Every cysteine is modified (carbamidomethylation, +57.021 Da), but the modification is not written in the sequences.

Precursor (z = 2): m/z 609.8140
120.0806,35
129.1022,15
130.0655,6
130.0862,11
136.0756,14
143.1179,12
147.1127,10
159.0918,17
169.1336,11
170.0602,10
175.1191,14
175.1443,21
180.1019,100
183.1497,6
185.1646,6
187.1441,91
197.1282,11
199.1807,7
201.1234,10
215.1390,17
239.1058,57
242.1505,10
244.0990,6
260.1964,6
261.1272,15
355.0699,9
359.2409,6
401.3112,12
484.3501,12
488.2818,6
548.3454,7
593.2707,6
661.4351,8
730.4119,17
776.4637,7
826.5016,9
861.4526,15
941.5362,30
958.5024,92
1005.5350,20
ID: LM[+15.9949]PMLEEALR - 99%
Elemental formula: C52H91N13O16S2 | Precursor error: -1.1 ppm | Matched intensity: 23% | Cleavages seen: 6 of 9 | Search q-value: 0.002 | Protein match: Importin-4 (IPO4, Q8TEX9) | Protein's organism: Homo sapiens | Peptide ends: one end was not made by the enzyme | Order taken from the database: L1-M2, L5-E6, A8-L9
Marked peaks: 175.12 y1 | 359.24 y3 | 488.28 y4 | 730.41 y6 | 861.45 y7 | 958.50 y8 | 261.13 b2 | 197.13 b2-CH4SO

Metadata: In terms of species, the sample is from Homo sapiens. Cell lysates (1 mg protein) enriched on multiplexed kinase inhibitor beads, eluted, reduced/alkylated, trypsin digested, C18 desalted; 120-min nanoLC gradient on 25 cm EASY-Spray C18, Orbitrap Exploris 480 DDA HCD. Conditions of this sample: strain: SMS-CTR; material: rhabdomyosarcoma cell line; genotype: HRAS Q61K mutant; extract: multiplexed kinase inhibitor bead enrichment. Enzymatic digestion was performed using trypsin. The technique used to fragment the peptides was HCD.